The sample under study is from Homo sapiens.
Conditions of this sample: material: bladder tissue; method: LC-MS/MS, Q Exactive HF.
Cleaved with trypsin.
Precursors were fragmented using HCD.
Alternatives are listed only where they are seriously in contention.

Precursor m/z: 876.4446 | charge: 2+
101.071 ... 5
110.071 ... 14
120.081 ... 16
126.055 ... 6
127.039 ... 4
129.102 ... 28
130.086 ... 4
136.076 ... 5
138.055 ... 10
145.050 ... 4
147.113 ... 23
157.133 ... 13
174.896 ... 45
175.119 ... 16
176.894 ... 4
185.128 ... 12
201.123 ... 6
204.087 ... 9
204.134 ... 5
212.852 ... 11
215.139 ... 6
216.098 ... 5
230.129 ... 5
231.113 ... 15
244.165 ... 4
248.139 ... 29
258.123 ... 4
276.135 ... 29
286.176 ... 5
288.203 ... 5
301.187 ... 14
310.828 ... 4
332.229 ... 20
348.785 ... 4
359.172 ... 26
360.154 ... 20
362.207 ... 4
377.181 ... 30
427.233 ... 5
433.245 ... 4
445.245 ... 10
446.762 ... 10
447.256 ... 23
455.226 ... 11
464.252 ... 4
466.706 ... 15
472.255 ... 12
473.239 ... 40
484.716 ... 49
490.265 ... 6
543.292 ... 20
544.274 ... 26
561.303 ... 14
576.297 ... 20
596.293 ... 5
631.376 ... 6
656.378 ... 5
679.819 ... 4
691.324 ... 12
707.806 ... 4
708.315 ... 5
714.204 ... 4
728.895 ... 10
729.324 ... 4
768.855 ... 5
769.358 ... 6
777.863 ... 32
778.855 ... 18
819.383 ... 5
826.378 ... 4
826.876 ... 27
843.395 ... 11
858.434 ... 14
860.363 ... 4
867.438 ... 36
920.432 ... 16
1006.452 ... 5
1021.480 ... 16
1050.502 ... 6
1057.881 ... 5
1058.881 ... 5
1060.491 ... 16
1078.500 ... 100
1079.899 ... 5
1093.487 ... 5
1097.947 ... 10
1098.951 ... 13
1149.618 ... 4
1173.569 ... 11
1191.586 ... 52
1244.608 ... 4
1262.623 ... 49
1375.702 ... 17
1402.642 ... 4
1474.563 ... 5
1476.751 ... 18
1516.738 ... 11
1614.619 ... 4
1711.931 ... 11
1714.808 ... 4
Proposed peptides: {"QFTLALGTTQDEN(+0.98)GKK": "99%"}
PTMs: deamidation on N13 | Molecular formula: C75H122N20O28 | Calculated monoisotopic mass: 1750.8737 Da | Mass error: +0.5 ppm | Explained intensity: 60% | From protein: Sphingomyelin phosphodiesterase 4 (SMPD4, Q9NXE4)
Marked peaks: 147.113 = y1 +K, 332.229 = y3 +GK, 447.256 = y4 +N(+0.98), 576.297 = y5 +E, 691.324 = y6 +D, 819.383 = y7 +Q, 920.432 = y8 +T, 1021.480 = y9 +T, 1078.500 = y10 +G, 1191.586 = y11 +L, 596.293 = y11++, 1262.623 = y12 +A, 1375.702 = y13 +L, 1476.751 = y14 +T, 276.135 = b2 +QF, 377.181 = b3 +T, 490.265 = b4 +L, 561.303 = b5 +A, 129.102 = y1-H2O, 130.086 = y1-NH3, 1060.491 = y10-H2O, 1173.569 = y11-H2O, 1244.608 = y12-H2O, 258.123 = b2-H2O, 359.172 = b3-H2O, 360.154 = b3-NH3, 472.255 = b4-H2O, 473.239 = b4-NH3, 543.292 = b5-H2O, 544.274 = b5-NH3, 656.378 = b6-H2O, 1402.642 = b13-H2O, 101.071 = a1, 248.139 = a2, 867.438 = precursor-H2O++, 157.133 = LA-CO internal, 185.128 = LA internal, 215.139 = TL internal, 286.176 = TLA internal, 362.207 = FTL internal, 433.245 = FTLA internal, 120.081 = F immonium